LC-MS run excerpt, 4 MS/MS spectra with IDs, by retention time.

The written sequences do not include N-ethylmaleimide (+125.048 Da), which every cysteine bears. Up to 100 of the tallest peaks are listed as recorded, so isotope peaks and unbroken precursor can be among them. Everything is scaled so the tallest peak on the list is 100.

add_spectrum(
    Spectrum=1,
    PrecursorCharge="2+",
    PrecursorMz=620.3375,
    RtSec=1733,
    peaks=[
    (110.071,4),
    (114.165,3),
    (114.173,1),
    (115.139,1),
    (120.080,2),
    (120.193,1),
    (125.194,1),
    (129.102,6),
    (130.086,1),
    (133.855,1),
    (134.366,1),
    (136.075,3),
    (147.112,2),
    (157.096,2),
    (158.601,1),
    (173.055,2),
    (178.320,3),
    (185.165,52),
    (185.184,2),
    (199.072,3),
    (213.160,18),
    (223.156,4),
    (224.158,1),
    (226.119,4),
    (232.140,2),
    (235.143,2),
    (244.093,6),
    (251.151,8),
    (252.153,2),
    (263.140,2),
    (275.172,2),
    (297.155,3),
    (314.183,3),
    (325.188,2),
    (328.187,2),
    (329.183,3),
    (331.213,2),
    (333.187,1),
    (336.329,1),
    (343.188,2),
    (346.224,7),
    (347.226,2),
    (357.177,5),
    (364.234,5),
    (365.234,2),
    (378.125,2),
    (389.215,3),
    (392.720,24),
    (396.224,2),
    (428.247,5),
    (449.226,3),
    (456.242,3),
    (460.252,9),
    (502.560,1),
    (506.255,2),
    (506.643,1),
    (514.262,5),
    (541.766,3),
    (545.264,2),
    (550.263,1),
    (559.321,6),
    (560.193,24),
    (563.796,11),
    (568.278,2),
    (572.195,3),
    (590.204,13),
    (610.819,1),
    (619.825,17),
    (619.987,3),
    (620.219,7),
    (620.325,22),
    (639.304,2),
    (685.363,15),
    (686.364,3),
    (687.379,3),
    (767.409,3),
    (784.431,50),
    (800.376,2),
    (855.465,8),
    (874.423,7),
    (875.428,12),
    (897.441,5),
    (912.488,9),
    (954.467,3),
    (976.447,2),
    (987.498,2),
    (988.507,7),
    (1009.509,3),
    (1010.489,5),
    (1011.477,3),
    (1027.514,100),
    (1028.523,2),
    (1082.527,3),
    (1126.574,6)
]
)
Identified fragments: y1-H2O (129.102) | y1-NH3 (130.086) | y1 (147.112) | internal DG (173.055) | a2 (185.165) | b2 (213.160) | internal PQ (226.119) | internal DGA (244.093) | y3 (275.172) | internal APQ (297.155) | internal PQV (325.188) | b3 (328.187) | y4 (389.215) | y8++ (392.720) | internal APQV (396.224) | a5 (428.247) | b5 (456.242) | y5 (460.252) | y11++ (514.262) | y6 (559.321) | y12++ (563.796) | y7 (687.379) | y8-NH3 (767.409) | y8 (784.431) | y9 (855.465) | y10 (912.488) | y11-H2O (1009.509) | y11-NH3 (1010.489) | y11 (1027.514) | y11 M+1 (1028.523) | y12 (1126.574)
Suggested sequence: IVDGAPQVANGAK
ID confidence: 99%
Not ruled out: none in contention
Elemental formula: C53H90N16O18; Bonds covered: 11 of 12; Measured neutral mass: 1238.660 Da

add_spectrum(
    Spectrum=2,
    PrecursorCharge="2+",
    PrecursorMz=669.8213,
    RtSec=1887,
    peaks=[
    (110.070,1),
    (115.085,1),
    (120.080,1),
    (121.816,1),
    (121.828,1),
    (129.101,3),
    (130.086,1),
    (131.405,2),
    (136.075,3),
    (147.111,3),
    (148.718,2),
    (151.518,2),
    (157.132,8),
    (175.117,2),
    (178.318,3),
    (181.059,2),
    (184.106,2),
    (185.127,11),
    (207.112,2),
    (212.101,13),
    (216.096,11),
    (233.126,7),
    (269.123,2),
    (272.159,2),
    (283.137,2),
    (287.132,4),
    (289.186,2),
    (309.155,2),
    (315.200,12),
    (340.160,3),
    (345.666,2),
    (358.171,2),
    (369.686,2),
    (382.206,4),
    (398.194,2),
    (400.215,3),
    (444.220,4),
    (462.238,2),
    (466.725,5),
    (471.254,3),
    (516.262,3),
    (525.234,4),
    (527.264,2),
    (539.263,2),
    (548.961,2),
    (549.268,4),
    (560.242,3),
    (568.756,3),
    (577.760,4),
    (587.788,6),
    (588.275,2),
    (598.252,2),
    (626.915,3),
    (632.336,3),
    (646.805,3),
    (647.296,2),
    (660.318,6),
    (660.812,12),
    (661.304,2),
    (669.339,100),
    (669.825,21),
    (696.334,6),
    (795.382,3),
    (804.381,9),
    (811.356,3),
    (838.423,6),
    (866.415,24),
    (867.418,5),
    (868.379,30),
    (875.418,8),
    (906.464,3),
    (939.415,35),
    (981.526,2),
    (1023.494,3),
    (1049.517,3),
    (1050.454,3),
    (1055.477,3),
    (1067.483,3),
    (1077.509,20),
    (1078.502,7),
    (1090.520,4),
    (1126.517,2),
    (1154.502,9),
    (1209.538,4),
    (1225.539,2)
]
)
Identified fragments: imm F (120.080) | y1-H2O (129.101) | y1-NH3 (130.086) | y1 (147.111) | a2 (157.132) | b2 (185.127) | internal SQ (216.096) | internal ASQ-H2O (269.123) | b3 (272.159) | internal ASQ (287.132) | y3 (315.200) | y6-NH3++ (340.160) | internal ASQA (358.171) | b4-H2O (382.206) | b4 (400.215) | y4-H2O (444.220) | y4 (462.238) | b5 (471.254) | y10-H2O++ (525.234) | y5 (549.268) | y11-H2O++ (568.756) | y11++ (577.760) | y6-CH4SO (632.336) | precursor-H2O++ (660.812) | precursor-NH3++ (661.304) | y6 (696.334) | y8-CH4SO (804.381) | y7 (811.356) | y8 (868.379) | y9-CH4SO (875.418) | y9 (939.415) | y10-NH3 (1050.454) | y10 (1067.483) | y11 (1154.502) | y12 (1225.539)
Suggested sequence: LASQAGDFSM[Oxidation]PAK
ID confidence: 99%
Not ruled out: none in contention
Elemental formula: C57H91N15O20S; Bonds covered: 11 of 12; Measured neutral mass: 1337.628 Da

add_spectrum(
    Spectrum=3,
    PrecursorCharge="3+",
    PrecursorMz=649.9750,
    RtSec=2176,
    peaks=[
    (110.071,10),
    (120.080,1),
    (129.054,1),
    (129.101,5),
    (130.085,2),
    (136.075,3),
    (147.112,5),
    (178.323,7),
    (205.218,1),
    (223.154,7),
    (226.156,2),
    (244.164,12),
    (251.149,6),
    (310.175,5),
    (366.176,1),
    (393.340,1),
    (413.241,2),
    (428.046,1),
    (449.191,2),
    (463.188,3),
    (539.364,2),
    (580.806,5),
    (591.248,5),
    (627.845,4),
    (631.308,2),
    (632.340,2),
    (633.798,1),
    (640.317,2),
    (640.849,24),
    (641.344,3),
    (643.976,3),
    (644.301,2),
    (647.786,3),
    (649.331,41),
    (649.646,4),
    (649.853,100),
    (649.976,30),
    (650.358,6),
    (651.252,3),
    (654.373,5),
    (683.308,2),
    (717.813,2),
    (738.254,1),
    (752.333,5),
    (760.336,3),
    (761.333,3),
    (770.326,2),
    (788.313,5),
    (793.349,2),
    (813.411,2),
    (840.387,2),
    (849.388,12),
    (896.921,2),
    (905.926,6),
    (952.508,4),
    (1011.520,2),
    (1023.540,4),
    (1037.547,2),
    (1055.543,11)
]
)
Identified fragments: imm H (110.071) | y1-H2O (129.101) | y1-NH3 (130.085) | imm Y (136.075) | y1 (147.112) | a2 (223.154) | b2 (251.149) | y2 (310.175) | b7++ (463.188) | y11++ (580.806) | b10++ (591.248) | precursor-H2O+++ (643.976) | precursor-NH3+++ (644.301) | b11++ (647.786) | precursor+++ (649.976) | b12++ (683.308) | b13-H2O++ (717.813) | b6 (788.313) | y15-H2O++ (840.387) | y15++ (849.388) | y16-H2O++ (896.921) | y16++ (905.926) | y9 (952.508) | y10 (1023.540)
Suggested sequence: HLGCDHHANAIASSVYK
ID confidence: 99%
Not ruled out: none in contention
Elemental formula: C84H126N26O26S; Bonds covered: 10 of 16; Measured neutral mass: 1946.903 Da

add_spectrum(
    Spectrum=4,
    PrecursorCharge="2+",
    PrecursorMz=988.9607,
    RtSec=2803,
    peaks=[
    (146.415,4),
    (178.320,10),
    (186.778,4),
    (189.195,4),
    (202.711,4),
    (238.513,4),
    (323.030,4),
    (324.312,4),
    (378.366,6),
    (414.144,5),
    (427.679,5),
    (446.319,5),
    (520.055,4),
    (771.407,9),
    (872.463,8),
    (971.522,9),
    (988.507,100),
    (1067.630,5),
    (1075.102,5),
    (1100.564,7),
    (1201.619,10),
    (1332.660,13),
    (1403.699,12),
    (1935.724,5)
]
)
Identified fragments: y8 (771.407) | y9 (872.463) | y10 (971.522) | y11 (1100.564) | y12 (1201.619) | y13 (1332.660) | y14 (1403.699)
Suggested sequence: MANEQAMTEVTPTVNAGGR
ID confidence: 90%
Not ruled out: none in contention
Elemental formula: C79H133N25O30S2; Bonds covered: 7 of 18; Measured neutral mass: 1975.907 Da

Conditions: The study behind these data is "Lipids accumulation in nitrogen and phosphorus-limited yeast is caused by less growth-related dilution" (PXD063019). Species in the dataset: Yarrowia lipolytica and Rhodotorula toruloides. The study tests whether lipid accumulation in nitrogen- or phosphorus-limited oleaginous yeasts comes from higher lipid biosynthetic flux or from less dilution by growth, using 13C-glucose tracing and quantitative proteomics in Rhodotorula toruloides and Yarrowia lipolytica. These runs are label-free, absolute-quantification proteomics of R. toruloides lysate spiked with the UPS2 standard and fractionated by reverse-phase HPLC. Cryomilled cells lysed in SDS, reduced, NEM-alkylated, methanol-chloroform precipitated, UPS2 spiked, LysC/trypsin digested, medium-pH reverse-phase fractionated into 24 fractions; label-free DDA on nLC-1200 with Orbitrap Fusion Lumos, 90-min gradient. The sample: strain: IFO0880; material: cells; method: label-free data-dependent acquisition, Orbitrap Fusion Lumos. Peptides were produced with trypsin as the protease. Fragmented using HCD.